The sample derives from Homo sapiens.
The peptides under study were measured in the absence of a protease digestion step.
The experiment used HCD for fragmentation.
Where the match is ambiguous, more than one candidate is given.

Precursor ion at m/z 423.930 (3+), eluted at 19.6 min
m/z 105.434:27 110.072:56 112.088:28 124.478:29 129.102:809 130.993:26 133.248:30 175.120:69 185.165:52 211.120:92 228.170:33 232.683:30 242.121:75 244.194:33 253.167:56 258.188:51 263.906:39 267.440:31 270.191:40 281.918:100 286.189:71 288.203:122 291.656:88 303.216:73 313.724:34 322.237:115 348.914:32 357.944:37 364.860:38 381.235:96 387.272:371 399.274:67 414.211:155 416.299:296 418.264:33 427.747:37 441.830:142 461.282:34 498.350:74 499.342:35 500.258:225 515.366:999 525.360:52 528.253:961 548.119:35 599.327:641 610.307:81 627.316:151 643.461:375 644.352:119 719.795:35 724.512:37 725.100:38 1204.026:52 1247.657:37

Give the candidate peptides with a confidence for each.
AREGNVKVLRK
Confidence in the match: 0.99

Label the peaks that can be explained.
y2 303.216, y3 416.299, y4 515.366, y4(2+) 258.188, y5 643.461, y5(2+) 322.237, b4 414.211, b5 528.253, b6 627.316, b8(2+) 427.747, y1-18 129.102, y2-17 286.189, y3-17 399.274, y5-17(2+) 313.724, b2-17 211.120, a5 500.258, a6 599.327, int(VK) 228.170, int(LR) 270.191, Imm-R-17 112.088

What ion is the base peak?
That peak, m/z 515.366, is y4: the last 4 residues (VLRK), charge 1+.

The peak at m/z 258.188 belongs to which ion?
The annotation at m/z 258.188 is y4(2+), which stands for the last 4 residues (VLRK), charge 2+.

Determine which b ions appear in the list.
b4, b5, b6 and b8.

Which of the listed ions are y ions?
y2, y3, y4 and y5.